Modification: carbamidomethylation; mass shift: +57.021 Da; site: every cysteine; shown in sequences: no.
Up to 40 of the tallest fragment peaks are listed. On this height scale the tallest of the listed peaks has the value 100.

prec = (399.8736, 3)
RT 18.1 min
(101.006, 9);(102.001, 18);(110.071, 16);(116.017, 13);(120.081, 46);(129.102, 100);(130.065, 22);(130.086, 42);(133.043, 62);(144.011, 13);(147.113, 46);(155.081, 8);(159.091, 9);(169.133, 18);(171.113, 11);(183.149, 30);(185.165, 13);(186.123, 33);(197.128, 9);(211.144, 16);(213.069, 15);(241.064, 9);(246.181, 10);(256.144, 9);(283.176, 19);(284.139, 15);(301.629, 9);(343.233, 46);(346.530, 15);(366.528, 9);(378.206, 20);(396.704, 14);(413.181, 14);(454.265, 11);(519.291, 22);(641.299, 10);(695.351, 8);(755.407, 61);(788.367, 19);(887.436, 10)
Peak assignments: 147.113 (y1); 246.181 (y2); 343.233 (y3); 755.407 (y6); 378.206 (y6(2+)); 519.291 (y9(2+)); 346.530 (y9(3+)); 129.102 (y1-H2O); 130.086 (y1-NH3); 454.265 (y4-H2O); 133.043 (a1); 283.176 (int. PGK); 413.181 (int. PWE); 695.351 (int. PGKPWE); 159.091 (imm(W))
Peptide: CPGKPWEPVK [confident]
Mods: only the fixed ones | Monoisotopic mass: 1196.6012 Da | Precursor error: -1.9 ppm | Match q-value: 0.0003 | Protein: T-kininogen 1 isoform X1 (kng1.S, A0A8J1KTU5) | Stretches of unproven order: P2-K4, P5-E7

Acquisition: The biological source of the sample is Xenopus laevis. Sample conditions: material: calvaria bone (frontoparietal); time: stage NF60 (metamorphic tadpole). The protein sample was treated with trypsin for digestion. MS/MS on Q Exactive HF-X, fragmentation by HCD.